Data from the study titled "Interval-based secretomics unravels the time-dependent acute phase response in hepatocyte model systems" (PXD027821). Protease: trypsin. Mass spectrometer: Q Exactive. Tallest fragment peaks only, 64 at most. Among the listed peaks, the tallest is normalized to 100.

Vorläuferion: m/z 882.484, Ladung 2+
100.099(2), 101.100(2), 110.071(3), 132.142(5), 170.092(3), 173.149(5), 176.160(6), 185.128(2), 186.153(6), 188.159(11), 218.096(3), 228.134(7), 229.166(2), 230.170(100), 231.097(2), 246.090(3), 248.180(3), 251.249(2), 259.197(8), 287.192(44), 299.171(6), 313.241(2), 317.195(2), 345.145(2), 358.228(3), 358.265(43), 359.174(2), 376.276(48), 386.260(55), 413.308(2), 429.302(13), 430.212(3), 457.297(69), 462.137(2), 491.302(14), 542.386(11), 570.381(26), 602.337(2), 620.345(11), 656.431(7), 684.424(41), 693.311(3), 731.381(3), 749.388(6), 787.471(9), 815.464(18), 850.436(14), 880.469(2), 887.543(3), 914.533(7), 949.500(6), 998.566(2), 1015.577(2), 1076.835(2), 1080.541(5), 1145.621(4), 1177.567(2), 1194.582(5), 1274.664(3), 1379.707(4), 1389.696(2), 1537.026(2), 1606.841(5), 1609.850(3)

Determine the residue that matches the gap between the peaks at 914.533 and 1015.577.
For a gap of 101.044, the match is threonine (T), with residue mass 101.048.

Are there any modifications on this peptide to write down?
Yes. To report: a TMT 6/10/11-plex tag on the N-terminus and a TMT 6/10/11-plex tag on K12.

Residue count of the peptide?
12 residues in total.

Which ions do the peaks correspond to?
376.276 (y1), 491.302 (y2), 620.345 (y3), 749.388 (y4), 850.436 (y5), 949.500 (y6), 1080.541 (y7), 1194.582 (y8), 287.192 (b1), 386.260 (b2), 457.297 (b3), 570.381 (b4), 684.424 (b5), 815.464 (b6), 914.533 (b7), 1015.577 (b8), 602.337 (y3-H2O), 731.381 (y4-H2O), 1177.567 (y8-NH3), 259.197 (a1), 358.265 (a2), 429.302 (a3), 542.386 (a4), 656.431 (a5), 787.471 (a6), 185.128 (internal-AI), 218.096 (internal-NM-CO), 228.134 (internal-IN), 231.097 (internal-TE), 246.090 (internal-NM), 299.171 (internal-AIN), 359.174 (internal-INM), 430.212 (internal-AINM), 230.170 (tag ion)

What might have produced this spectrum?
  (+229.16)-GVAINMVTEEDK(+229.16) - high, 99%

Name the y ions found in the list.
y1, y2, y3, y4, y5, y6, y7 and y8.

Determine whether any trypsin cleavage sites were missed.
There are none.

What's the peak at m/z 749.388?
The ion y4 gives the peak at m/z 749.388; it corresponds to the last 4 residues (EEDK), charge 1+.